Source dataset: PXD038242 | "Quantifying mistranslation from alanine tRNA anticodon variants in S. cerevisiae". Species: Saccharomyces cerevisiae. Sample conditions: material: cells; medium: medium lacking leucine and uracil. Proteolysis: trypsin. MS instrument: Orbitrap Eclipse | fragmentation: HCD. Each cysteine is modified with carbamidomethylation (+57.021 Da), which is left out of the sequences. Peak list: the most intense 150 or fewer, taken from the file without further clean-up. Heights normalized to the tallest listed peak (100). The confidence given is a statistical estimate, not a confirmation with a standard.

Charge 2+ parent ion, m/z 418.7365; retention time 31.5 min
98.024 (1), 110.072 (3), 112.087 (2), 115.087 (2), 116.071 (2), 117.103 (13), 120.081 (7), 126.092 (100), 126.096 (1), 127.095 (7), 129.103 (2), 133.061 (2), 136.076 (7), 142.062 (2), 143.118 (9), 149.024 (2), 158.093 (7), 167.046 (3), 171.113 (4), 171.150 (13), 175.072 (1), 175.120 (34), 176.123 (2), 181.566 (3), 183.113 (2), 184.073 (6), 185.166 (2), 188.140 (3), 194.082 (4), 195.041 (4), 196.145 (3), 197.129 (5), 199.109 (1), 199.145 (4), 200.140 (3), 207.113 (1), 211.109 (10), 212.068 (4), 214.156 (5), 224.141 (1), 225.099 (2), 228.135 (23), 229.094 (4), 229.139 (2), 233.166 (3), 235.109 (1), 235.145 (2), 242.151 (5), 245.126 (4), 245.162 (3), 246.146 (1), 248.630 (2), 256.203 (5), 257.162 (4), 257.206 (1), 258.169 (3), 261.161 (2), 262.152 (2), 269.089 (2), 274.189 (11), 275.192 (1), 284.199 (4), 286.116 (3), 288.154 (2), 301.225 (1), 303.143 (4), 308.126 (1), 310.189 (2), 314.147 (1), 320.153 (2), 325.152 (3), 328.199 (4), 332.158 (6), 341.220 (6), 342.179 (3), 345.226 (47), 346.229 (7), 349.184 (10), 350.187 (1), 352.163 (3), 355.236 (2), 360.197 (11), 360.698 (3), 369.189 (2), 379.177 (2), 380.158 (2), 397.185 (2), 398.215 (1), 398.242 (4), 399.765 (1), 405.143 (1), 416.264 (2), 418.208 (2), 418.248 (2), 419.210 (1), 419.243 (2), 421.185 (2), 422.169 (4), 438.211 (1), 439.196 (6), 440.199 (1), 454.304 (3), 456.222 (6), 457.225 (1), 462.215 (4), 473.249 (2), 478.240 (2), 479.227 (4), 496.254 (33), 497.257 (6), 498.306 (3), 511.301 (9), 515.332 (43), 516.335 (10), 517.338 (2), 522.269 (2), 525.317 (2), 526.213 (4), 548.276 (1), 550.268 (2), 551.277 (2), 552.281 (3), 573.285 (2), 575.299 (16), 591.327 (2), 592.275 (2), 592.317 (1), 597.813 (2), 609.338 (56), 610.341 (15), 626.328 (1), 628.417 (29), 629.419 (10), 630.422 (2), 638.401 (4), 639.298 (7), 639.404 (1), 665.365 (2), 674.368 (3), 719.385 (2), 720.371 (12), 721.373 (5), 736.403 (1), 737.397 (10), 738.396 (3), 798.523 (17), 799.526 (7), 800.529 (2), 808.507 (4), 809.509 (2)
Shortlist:
1. VQIFSSR (confidence 99%)
Chemical formula: C37H61N11O11 | Calculated mass: 835.4552 Da | Precursor error: +3.9 ppm | Explained intensity: 32% | Cleavages seen: 6 of 6 | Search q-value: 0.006 | Source protein: U3 small nucleolar RNA-associated protein 15 (UTP15, Q04305) | Taxon: Saccharomyces cerevisiae | Neutral mass: 835.458 Da
Peak identities: 175.120 y1, 262.152 y2, 349.184 y3, 496.254 y4, 248.630 y4^2, 609.338 y5, 737.397 y6, 228.135 b2, 341.220 b3, 158.093 y1-NH3, 245.126 y2-NH3, 332.158 y3-NH3, 478.240 y4-H2O, 479.227 y4-NH3, 591.327 y5-H2O, 592.317 y5-NH3, 719.385 y6-H2O, 720.371 y6-NH3, 360.197 y6-H2O^2, 211.109 b2-NH3, 200.140 a2, 112.087 imm. R-NH3, 120.081 imm. F, 176.123 y1+i, 229.139 b2+i, 350.187 y3+i, 360.698 y6-H2O^2+i, 497.257 y4+i, 610.341 y5+i, 721.373 y6-NH3+i, 738.396 y6+i